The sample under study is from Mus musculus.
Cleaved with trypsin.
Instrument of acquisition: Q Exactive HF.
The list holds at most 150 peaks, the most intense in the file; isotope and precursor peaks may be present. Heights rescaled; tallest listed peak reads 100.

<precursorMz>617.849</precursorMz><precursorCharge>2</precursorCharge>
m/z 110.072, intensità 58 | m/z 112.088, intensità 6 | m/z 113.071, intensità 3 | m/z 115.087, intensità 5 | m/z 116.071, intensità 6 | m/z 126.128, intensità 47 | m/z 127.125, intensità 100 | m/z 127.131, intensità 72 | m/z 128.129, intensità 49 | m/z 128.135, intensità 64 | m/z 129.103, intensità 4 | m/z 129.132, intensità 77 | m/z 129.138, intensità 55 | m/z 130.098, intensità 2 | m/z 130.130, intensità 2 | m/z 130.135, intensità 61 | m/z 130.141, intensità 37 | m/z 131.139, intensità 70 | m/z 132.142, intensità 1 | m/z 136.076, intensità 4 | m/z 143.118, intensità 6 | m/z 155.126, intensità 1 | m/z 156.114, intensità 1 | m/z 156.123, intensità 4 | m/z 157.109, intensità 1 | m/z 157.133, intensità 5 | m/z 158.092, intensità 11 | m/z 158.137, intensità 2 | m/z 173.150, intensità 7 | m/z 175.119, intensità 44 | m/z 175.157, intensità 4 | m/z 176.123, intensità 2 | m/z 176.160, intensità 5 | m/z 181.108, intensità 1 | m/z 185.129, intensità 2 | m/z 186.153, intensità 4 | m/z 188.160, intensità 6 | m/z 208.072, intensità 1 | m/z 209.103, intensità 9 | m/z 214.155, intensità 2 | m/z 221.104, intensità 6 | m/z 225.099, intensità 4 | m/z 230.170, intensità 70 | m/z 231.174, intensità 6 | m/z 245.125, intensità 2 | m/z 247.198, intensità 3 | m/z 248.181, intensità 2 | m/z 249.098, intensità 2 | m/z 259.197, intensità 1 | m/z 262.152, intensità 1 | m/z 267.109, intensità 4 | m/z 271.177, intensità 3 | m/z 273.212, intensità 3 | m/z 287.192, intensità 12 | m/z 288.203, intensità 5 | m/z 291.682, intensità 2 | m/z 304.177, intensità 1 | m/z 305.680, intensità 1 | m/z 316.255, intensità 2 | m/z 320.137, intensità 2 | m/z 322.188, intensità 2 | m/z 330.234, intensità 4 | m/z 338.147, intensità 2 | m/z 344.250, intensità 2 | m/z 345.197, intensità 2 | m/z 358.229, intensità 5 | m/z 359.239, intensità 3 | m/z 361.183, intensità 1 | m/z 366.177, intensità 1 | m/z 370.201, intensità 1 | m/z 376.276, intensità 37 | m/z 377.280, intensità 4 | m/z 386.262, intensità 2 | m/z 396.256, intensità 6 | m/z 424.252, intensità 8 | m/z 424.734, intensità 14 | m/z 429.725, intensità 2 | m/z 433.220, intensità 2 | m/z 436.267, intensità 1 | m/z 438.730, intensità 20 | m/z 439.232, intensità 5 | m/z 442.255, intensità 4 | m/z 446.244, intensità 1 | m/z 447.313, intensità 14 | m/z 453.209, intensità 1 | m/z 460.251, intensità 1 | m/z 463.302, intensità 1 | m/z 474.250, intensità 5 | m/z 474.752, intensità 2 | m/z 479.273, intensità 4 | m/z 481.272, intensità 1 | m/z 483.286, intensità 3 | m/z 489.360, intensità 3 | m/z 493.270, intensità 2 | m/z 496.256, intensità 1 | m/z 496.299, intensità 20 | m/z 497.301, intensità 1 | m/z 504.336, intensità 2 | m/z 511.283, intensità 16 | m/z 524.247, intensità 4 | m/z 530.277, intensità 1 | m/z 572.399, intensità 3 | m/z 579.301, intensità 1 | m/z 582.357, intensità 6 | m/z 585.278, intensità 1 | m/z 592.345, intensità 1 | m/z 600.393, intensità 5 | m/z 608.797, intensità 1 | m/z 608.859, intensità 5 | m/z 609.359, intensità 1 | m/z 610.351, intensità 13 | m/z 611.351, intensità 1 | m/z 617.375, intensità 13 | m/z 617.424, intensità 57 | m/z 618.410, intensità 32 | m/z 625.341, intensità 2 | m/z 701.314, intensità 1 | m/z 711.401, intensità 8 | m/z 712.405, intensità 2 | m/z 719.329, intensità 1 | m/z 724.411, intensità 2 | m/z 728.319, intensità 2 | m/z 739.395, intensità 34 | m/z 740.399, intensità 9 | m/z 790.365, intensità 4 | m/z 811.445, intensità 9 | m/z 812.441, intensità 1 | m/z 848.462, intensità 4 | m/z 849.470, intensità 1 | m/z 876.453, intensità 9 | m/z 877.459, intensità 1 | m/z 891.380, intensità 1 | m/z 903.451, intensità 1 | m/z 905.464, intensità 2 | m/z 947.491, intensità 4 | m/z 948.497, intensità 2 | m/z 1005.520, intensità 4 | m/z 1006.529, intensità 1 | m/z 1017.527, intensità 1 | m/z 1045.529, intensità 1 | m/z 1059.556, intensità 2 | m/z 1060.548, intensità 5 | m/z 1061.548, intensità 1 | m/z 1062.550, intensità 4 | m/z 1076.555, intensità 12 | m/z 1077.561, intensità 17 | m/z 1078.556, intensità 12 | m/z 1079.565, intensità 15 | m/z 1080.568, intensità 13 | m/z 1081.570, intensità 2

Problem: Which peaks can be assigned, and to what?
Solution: 175.119 is y1 +R; 288.203 is y2 +L; 359.239 is y3 +A; 496.299 is y4 +H; 625.341 is y5 +E; 724.411 is y6 +V; 811.445 is y7 +S; 287.192 is b1 +[+229.1629]-G; 424.252 is b2 +H; 511.283 is b3 +S; 610.351 is b4 +V; 305.680 is b4^2+; 739.395 is b5 +E; 370.201 is b5^2+; 876.453 is b6 +H; 438.730 is b6^2+; 947.491 is b7 +A; 474.250 is b7^2+; 157.109 is y1-H2O; 158.092 is y1-NH3; 271.177 is y2-NH3; 479.273 is y4-NH3; 493.270 is b3-H2O; 592.345 is b4-H2O; 429.725 is b6-H2O^2+; 259.197 is a1; 396.256 is a2; 483.286 is a3; 582.357 is a4; 711.401 is a5; 848.462 is a6; 157.133 is internal AL-CO; 181.108 is internal HA-CO; 185.129 is internal AL; 209.103 is internal HA; 225.099 is internal HS; 249.098 is internal EH-H2O; 267.109 is internal EH; 320.137 is internal EHA-H2O; 322.188 is internal HAL; 338.147 is internal EHA; 366.177 is internal VEH; 453.209 is internal HSVE; 110.072 is H immonium; 112.088 is R-NH3 immonium; 230.170 is cleaved tag; 126.128 is reporter ion; 127.125 is reporter ion; 127.131 is reporter ion; 128.129 is reporter ion; 128.135 is reporter ion; 129.132 is reporter ion; 129.138 is reporter ion; 130.130 is reporter ion; 130.135 is reporter ion; 130.141 is reporter ion; 131.139 is reporter ion; 132.142 is reporter ion 13C; 176.123 is y1 13C; 231.174 is cleaved tag 13C; 439.232 is b6^2+ 13C; 474.752 is b7^2+ 13C; 497.301 is y4 13C; 611.351 is b4 13C; 712.405 is a5 13C; 740.399 is b5 13C; 849.470 is a6 13C; 877.459 is b6 13C; 948.497 is b7 13C

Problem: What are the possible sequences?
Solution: [+229.1629]-GHSVEHALR
Reliability: 0.99

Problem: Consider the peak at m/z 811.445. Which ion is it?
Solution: The peak at m/z 811.445 is assigned to y7, which represents the last 7 residues (SVEHALR), charge 1+.

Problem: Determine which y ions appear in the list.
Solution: y1, y2, y3, y4, y5, y6 and y7.